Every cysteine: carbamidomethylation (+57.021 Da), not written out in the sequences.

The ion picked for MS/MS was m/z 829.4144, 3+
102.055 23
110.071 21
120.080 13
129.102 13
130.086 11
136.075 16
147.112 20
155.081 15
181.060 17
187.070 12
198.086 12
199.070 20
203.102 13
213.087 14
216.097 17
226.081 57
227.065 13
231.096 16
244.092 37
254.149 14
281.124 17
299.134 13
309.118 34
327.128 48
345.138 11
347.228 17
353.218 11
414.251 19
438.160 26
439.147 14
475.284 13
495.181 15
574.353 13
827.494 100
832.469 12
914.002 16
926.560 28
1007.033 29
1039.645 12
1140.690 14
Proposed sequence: ENTEGEYSGIEHTIVPGVVQSIK
Confidence: very high
Alternative assignments: none found
Matched intensity: 78%
Backbone bonds with an ion: 13 of 22
Protein match: Isocitrate dehydrogenase [NAD] subunit 2, mitochondrial (DASC09_009100, A0AAV5QGK1)
Peak identities: 147.112 -> y1, 347.228 -> y3, 475.284 -> y4, 574.353 -> y5, 827.494 -> y8, 414.251 -> y8 2+, 926.560 -> y9, 1039.645 -> y10, 1140.690 -> y11, 832.469 -> y16 2+, 914.002 -> y17 2+, 1007.033 -> y19 2+, 244.092 -> b2, 345.138 -> b3, 129.102 -> y1-H2O, 130.086 -> y1-NH3, 226.081 -> b2-H2O, 227.065 -> b2-NH3, 327.128 -> b3-H2O, 102.055 -> a1, 216.097 -> a2, 155.081 -> internal PG, 187.070 -> internal EG, 203.102 -> internal TE-CO, 213.087 -> internal TE-H2O, 231.096 -> internal TE, 254.149 -> internal VPG, 353.218 -> internal VPGV, 110.071 -> H immonium, 136.075 -> Y immonium

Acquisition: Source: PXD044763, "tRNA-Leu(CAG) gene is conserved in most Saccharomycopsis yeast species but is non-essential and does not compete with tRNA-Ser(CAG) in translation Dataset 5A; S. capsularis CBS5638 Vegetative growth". The sample was sourced from Saccharomycopsis capsularis. Experimental condition: strain: CBS5638; material: cells; time: 3 days (vegetative growth); medium: YPD agar. Protein digestion was performed with trypsin. Instrument: Q Exactive, HCD.